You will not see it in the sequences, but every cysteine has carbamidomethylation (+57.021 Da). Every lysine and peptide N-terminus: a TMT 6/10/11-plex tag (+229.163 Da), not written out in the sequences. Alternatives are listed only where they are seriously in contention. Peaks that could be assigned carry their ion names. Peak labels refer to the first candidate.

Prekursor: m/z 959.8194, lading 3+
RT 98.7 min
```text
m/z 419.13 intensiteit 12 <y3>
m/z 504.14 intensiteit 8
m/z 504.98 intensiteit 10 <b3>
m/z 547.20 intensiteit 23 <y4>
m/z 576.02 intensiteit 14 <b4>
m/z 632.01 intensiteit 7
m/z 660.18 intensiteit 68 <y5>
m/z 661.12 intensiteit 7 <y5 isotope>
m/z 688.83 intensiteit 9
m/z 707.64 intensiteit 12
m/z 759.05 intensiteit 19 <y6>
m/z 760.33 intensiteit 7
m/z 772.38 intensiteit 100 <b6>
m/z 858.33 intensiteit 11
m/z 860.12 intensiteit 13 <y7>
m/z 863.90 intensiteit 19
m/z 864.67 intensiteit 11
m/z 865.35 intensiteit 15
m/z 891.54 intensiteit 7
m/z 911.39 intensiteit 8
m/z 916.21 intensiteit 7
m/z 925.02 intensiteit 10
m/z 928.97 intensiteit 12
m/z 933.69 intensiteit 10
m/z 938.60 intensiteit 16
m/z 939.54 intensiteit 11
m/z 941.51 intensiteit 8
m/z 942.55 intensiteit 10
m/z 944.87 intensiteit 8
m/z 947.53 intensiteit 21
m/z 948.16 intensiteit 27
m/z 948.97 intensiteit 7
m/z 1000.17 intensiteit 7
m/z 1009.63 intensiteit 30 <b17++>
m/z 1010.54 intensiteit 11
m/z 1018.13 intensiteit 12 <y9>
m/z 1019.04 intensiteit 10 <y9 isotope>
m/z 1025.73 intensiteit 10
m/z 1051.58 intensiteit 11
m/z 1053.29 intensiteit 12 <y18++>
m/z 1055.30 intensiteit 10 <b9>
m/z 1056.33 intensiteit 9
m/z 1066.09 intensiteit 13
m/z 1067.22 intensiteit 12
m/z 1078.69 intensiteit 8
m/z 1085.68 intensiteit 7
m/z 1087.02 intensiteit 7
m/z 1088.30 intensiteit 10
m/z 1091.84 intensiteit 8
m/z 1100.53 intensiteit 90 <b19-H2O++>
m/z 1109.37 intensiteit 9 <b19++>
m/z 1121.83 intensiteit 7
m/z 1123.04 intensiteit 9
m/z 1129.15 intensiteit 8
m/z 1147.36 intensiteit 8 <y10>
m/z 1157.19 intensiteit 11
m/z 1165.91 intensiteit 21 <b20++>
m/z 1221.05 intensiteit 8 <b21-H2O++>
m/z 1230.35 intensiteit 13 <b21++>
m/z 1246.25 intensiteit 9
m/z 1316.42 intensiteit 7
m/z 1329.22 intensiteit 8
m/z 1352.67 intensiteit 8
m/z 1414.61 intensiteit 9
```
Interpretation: AFGAPVPSVQW[+3.9949]LDEEGTTVLQDER
Est. probability: 0.35
Runners-up: none of these 0.65
Observed mass: 2876.436 Da

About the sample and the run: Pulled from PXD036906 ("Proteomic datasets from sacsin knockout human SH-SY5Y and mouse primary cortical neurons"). Sample organism: Mus musculus. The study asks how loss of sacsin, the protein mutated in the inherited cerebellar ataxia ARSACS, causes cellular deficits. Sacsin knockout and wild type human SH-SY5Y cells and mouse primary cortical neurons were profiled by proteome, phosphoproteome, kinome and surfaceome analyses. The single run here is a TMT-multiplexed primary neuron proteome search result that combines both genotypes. Protease for the digest: trypsin. Fragmentation type: CID. Expect fragment mass errors of up to 0.5 m/z.